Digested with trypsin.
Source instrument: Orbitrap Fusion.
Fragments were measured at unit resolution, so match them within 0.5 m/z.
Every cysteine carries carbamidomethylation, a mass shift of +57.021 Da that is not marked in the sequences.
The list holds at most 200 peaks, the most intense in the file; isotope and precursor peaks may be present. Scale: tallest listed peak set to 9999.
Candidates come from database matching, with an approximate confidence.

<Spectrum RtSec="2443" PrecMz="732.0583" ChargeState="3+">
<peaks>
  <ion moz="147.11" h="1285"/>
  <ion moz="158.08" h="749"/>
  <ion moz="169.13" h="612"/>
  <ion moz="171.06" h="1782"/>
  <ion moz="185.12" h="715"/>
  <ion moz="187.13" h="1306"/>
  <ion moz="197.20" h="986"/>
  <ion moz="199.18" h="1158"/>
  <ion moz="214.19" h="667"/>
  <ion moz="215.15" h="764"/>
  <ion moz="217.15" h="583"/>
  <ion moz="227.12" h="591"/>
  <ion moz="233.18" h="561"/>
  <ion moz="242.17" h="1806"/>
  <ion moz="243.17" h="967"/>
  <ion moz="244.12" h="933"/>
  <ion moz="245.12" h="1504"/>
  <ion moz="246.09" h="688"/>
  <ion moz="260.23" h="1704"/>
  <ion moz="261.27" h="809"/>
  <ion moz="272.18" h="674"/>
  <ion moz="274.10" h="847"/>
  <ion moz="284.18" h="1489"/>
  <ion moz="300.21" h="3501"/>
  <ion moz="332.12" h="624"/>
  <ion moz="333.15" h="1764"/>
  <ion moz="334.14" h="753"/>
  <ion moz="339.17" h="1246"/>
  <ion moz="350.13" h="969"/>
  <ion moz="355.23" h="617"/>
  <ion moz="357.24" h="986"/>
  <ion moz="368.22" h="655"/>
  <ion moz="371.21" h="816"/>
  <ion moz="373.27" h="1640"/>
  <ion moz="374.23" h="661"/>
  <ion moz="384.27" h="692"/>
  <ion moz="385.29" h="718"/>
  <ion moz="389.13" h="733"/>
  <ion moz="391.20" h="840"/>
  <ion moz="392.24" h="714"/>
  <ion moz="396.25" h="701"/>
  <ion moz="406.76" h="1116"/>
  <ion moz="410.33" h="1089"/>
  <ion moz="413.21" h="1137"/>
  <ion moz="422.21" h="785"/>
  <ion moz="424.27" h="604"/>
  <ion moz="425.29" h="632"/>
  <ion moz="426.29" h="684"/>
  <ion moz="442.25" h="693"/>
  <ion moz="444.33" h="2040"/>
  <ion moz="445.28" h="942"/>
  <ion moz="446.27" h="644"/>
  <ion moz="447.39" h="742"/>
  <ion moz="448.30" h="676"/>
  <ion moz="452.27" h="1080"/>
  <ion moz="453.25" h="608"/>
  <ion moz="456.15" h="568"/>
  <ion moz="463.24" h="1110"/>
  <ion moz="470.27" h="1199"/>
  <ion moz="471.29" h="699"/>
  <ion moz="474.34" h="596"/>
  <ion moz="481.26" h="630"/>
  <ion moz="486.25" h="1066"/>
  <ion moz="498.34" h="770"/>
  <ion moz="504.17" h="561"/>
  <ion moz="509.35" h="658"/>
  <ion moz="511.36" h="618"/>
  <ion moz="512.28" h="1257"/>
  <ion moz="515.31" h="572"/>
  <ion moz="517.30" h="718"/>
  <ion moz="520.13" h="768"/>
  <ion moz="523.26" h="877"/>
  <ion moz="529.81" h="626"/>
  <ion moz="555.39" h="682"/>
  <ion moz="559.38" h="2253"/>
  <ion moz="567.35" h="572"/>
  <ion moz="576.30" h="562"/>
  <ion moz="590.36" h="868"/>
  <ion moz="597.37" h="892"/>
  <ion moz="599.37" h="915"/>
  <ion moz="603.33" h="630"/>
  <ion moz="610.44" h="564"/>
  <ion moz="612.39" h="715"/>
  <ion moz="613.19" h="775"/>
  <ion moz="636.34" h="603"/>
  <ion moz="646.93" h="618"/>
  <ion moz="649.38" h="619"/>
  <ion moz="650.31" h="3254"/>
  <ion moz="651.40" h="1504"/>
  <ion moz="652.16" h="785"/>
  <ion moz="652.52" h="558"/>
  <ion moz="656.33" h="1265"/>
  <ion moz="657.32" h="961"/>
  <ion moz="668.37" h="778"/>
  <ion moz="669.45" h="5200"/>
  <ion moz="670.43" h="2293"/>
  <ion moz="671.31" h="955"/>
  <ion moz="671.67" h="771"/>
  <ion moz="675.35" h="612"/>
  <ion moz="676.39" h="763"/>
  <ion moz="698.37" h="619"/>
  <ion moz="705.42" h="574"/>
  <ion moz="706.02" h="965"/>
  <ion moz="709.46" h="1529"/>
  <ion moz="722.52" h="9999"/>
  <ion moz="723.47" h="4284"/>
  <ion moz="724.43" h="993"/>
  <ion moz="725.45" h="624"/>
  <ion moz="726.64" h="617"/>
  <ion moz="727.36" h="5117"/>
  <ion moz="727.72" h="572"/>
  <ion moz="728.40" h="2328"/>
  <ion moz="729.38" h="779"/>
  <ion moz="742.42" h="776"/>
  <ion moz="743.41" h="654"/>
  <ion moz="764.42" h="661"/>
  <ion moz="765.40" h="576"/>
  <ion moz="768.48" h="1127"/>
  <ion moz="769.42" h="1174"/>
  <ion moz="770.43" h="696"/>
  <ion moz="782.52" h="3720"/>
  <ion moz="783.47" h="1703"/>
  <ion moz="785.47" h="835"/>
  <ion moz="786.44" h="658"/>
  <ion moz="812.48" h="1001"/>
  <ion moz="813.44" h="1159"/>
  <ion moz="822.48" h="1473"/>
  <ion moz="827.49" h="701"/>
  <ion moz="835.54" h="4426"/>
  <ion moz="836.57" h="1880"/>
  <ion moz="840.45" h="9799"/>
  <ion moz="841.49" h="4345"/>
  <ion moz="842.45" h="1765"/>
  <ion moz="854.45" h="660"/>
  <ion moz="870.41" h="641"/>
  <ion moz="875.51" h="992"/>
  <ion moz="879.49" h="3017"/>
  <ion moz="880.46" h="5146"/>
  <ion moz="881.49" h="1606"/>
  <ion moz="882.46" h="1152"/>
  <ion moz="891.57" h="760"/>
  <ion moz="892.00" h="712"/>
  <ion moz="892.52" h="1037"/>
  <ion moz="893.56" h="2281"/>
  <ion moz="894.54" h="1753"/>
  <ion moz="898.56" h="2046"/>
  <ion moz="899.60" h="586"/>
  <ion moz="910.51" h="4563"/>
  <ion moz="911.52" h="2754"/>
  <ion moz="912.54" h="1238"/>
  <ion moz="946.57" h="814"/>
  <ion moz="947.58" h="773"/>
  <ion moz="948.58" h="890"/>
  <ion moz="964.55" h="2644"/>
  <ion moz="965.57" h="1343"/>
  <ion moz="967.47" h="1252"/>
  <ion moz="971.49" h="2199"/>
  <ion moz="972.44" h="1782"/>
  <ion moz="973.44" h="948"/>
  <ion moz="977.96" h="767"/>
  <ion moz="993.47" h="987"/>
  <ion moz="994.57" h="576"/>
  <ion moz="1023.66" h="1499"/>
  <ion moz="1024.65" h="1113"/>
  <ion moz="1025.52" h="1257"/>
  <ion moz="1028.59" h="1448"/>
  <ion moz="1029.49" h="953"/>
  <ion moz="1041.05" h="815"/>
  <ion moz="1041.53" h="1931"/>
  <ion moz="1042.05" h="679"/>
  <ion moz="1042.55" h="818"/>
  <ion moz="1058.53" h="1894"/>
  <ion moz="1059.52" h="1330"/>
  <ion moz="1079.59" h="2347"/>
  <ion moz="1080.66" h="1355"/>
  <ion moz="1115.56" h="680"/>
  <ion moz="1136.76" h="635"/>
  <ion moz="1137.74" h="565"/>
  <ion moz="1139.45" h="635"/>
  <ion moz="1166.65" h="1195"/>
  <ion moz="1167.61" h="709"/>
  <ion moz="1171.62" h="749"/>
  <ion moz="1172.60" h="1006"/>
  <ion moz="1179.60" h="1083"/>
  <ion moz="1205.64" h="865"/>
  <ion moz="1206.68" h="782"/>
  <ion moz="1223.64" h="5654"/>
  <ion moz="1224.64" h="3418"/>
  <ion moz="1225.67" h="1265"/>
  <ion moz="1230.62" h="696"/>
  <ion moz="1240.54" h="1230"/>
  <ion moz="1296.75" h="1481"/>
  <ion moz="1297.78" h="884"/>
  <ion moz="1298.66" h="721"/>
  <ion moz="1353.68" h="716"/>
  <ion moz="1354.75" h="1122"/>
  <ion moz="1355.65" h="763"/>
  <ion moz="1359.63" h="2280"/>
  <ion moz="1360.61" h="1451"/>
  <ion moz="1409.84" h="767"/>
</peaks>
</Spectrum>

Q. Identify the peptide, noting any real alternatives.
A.
- LGELENEICIIQIGTNIHK, 99%

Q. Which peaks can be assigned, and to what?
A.
  147.11 y(1)
  284.18 y(2)
  511.36 y(4)
  612.39 y(5)
  669.45 y(6)
  782.52 y(7)
  910.51 y(8)
  1023.66 y(9)
  512.28 y(9)(2+)
  1136.76 y(10)
  1296.75 y(11)
  1409.84 y(12)
  705.42 y(12)(2+)
  891.57 y(15)(2+)
  1041.05 y(18)(2+)
  300.21 b(3)
  413.21 b(4)
  656.33 b(6)
  785.47 b(7)
  898.56 b(8)
  1058.53 b(9)
  529.81 b(9)(2+)
  1171.62 b(10)
  892.52 y(8)-H2O
  893.56 y(8)-NH3
  880.46 b(8)-H2O
  272.18 a(3)
  670.43 y(6)+i
  783.47 y(7)+i
  911.52 y(8)+i
  1059.52 b(9)+i
  1137.74 y(10)+i
  1297.78 y(11)+i

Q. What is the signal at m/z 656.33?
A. m/z 656.33: b(6), the first 6 residues (LGELEN), charge 1+.

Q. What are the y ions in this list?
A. y1, y2, y4, y5, y6, y7, y8, y9, y10, y11, y12, y15 and y18.

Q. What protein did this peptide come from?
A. FeS assembly protein SufD (Nmar_0496, A9A1A6), residues 81 to 99.

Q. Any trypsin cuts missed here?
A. No, none.